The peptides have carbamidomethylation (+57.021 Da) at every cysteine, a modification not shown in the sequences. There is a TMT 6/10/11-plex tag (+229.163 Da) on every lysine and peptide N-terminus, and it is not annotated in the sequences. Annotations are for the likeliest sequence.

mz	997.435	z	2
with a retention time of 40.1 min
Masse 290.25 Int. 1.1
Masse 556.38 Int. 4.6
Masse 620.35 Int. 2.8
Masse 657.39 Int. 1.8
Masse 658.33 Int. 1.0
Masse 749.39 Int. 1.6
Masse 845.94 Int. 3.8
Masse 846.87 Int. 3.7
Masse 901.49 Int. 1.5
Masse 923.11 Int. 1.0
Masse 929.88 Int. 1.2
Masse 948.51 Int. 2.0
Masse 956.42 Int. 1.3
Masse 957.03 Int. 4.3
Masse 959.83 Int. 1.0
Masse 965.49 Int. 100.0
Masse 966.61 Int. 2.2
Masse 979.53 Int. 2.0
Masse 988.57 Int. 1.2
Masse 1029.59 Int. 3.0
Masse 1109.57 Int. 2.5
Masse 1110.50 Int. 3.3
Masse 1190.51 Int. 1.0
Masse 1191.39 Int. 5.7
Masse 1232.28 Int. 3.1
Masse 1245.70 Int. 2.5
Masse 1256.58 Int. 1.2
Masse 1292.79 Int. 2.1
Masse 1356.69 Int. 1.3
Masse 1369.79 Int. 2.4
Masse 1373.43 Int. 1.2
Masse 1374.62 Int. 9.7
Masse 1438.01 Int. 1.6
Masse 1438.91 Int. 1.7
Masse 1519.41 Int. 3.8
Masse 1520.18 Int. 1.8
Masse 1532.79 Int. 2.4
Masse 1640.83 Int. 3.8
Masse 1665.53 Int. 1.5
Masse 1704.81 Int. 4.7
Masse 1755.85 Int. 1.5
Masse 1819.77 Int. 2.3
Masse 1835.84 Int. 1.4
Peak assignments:
ion	m/z
y2	290.25
b3	620.35
b4	749.39
b6-NH3	948.51
b6	965.49
b6 M+1	966.61
y8	1029.59
y10	1245.70
b8	1256.58
y11-H2O	1356.69
b9	1369.79
y11	1374.62
b10	1532.79
b12	1704.81
b13	1819.77
Sequence: QM[+15.9949]DESEQYLYGDDR
Reliability: near certain, 99%
Modifications: oxidation on M2 | Explained intensity: 68% | Bond coverage: 8 of 13 | Protein match: Kinesin-associated protein 3 (KIFAP3, Q92845) | Species: Homo sapiens

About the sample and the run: Organism: Homo sapiens. Conditions of this sample: run type: fraction series; strain: Jurkat; material: cells; health: T-cell acute lymphoblastic leukemia cell line; time: 4 hours; tmt channels: vehicle (DMSO) x3, ALV1 1 µM, ALV2 1 µM; fraction: 21. Peptides were produced with trypsin as the protease. Instrument: Orbitrap Fusion Lumos; fragmentation: CID. Fragment m/z values are accurate only to about 0.5.